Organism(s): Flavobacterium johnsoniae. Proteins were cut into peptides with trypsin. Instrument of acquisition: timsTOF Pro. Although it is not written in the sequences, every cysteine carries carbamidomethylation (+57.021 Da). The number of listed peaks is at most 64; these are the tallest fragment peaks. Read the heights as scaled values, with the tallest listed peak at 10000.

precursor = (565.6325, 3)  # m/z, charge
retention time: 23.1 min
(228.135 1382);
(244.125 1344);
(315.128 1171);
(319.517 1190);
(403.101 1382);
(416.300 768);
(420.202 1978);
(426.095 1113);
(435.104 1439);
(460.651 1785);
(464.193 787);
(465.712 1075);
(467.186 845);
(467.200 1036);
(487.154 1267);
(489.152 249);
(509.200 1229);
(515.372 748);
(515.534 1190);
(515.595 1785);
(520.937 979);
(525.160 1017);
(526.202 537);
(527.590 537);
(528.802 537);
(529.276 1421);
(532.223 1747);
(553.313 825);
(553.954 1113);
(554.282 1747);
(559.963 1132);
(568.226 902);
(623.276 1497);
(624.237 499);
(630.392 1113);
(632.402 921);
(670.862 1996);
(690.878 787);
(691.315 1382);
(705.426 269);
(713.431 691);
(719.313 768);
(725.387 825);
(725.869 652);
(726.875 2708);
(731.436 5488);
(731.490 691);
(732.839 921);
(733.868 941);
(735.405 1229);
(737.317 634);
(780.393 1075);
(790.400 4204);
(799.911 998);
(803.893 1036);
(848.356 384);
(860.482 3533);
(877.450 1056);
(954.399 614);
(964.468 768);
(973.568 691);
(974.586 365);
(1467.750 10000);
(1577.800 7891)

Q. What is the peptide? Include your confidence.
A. VQEGGHNIETDVIKR - 99%

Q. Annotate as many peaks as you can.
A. 1467.750: y13; 1577.800: y14-H2O; 731.436: y6; 860.482: y7; 228.135: b2; 315.128: internal QEG; 559.963: prec-NH3+++; 630.392: y5; 725.387: y13-H2O++; 416.300: y3; 964.468: b9; 515.372: y4; 713.431: y6-H2O; 973.568: y8; 725.869: y13-NH3++

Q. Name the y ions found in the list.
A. y3, y4, y5, y6, y7, y8 and y13.

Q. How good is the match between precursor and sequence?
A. Calculated m/z 565.6322 implies an error of +0.5 ppm.